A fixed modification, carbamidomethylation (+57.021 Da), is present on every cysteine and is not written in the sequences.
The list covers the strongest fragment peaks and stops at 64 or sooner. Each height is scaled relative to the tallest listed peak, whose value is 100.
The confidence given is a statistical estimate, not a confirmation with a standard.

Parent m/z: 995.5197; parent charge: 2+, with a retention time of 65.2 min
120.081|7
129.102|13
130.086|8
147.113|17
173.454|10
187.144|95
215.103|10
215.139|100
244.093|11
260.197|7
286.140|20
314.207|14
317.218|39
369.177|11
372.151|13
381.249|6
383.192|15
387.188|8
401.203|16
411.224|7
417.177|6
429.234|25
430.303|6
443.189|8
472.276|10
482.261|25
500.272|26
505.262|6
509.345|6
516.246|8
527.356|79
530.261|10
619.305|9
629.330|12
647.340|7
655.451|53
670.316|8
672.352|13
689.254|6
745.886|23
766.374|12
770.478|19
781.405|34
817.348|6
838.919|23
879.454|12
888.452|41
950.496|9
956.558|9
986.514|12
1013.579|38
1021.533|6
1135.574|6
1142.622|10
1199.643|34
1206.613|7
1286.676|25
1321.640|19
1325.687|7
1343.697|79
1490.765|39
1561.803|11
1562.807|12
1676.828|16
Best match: TIVDAFGSGEGWDKPIGLK
Confidence: 99%
Molecular formula: C91H140N22O28; Monoisotopic mass: 1989.0207 Da; Bond coverage: 17 of 18; Taxon: Sulfurospirillum multivorans; Neutral mass: 1989.025 Da
Identified fragments: imm F at 120.08, y1-H2O at 129.10, y1-NH3 at 130.09, y1 at 147.11, a2 at 187.14, internal VD at 215.10, b2 at 215.14, internal GEG at 244.09, y2 at 260.20, internal VDA at 286.14, b3 at 314.21, y3 at 317.22, internal PIGL at 381.25, b4-H2O at 411.22, b4 at 429.23, y4 at 430.30, a5 at 472.28, b5-H2O at 482.26, b5 at 500.27, y5 at 527.36, b6-H2O at 629.33, b6 at 647.34, y6 at 655.45, y13 2+ at 672.35, y14 2+ at 745.89, y7 at 770.48, y15 2+ at 781.41, y16 2+ at 838.92, y17-H2O 2+ at 879.45, y17 2+ at 888.45, y8 at 956.56, prec-H2O 2+ at 986.51, y9 at 1013.58, y10 at 1142.62, y11 at 1199.64, y12 at 1286.68, y13-H2O at 1325.69, y13 at 1343.70, y14 at 1490.77, y15 at 1561.80, y15 isotope at 1562.81, y16 at 1676.83

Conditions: Species in the dataset: Sulfurospirillum multivorans and Sulfurospirillum cavolei NBRC 109482. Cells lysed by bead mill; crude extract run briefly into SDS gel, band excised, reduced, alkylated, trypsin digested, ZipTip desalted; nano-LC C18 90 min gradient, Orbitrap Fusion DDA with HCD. Conditions of this sample: material: cells; extract: crude extract, short SDS gel cleanup. Proteins were digested with trypsin. MS2 spectra: HCD, acquired on Orbitrap Fusion.